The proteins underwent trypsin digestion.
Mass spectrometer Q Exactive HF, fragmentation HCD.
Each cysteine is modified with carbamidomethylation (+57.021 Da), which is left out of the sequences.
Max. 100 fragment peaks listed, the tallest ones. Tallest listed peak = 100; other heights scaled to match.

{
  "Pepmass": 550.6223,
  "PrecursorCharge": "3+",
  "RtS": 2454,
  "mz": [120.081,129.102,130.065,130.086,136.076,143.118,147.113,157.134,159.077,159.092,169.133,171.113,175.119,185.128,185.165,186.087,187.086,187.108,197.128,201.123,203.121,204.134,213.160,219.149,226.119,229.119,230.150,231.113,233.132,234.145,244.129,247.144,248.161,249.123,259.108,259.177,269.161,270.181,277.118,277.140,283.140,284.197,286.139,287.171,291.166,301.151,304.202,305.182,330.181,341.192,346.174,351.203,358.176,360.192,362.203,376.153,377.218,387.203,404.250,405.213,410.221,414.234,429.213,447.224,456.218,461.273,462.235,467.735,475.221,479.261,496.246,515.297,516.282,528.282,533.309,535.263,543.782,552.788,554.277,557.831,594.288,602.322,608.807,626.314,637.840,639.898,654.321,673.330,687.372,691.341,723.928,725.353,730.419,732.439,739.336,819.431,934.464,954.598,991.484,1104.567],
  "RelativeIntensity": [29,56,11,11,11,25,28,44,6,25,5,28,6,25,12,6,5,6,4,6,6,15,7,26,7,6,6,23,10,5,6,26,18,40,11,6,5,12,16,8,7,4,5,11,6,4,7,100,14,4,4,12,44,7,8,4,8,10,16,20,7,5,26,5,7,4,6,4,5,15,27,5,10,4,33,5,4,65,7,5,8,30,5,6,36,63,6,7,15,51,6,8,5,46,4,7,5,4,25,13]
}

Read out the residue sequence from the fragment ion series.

Precursor m/z 550.6223 at 3+ works out to 1648.845 Da neutral mass.

y ladder, starting at 19.018 for water plus a proton, read from the C-terminus:
y1 147.113: +128.095 = K
y2 204.134: +57.021 = G
y3 351.203: +147.069 = F
y4 479.261: +128.058 = Q
y5 594.288: +115.027 = a mass that would fit D
y6 691.341: +97.053 = P
y7 819.431: +128.090 = K
y8 934.464: +115.033 = D
y9 991.484: +57.020 = G
y10 1104.567: +113.083 = L/I
From the last y ion to the whole peptide (MH+): 545.29 = residues not identified by this step

b ladder from the N-terminus, baseline proton = 1.007:
b2 277.118: +276.111 = a gap (could be E + F, in either order)
b4 447.224: +170.106 = a gap (could be A + V, or G + L/I, in either order)

Given the precursor mass, the b ion at 447.224 and the y ion at 1104.567 break bonds that are 99.07 apart: V

Result: <gap 276.111><gap 170.106>VLGDKP<gap 115.027>QFGK, incomplete where a mass is shown. Read L as L or I.

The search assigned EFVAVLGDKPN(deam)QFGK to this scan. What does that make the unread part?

276.111 = EF (calculated 276.111)
170.106 = VA (calculated 170.106)
115.027 = N(deam) (calculated 115.027)
Its calculated mass is 1648.846 Da, and the precursor gives 1648.845.

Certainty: high
Peaks accounted for: {"120.081": "imm. F", "129.102": "y1-H2O", "130.086": "y1-NH3", "147.113": "y1", "187.108": "y2-NH3", "204.134": "y2", "249.123": "a2", "259.108": "b2-H2O", "270.181": "internal VAV", "277.118": "b2", "284.197": "internal AVL", "286.139": "internal LGD", "301.151": "internal GDK", "346.174": "y6++", "351.203": "y3", "358.176": "b3-H2O", "410.221": "y7++", "414.234": "internal LGDK", "429.213": "b4-H2O", "447.224": "b4", "462.235": "y4-NH3", "467.735": "y8++", "479.261": "y4", "496.246": "y9++", "528.282": "b5-H2O", "543.782": "y10-H2O++", "552.788": "y10++", "594.288": "y5", "602.322": "y11++", "637.840": "y12++", "687.372": "y13++", "691.341": "y6", "819.431": "y7", "934.464": "y8", "991.484": "y9", "1104.567": "y10"}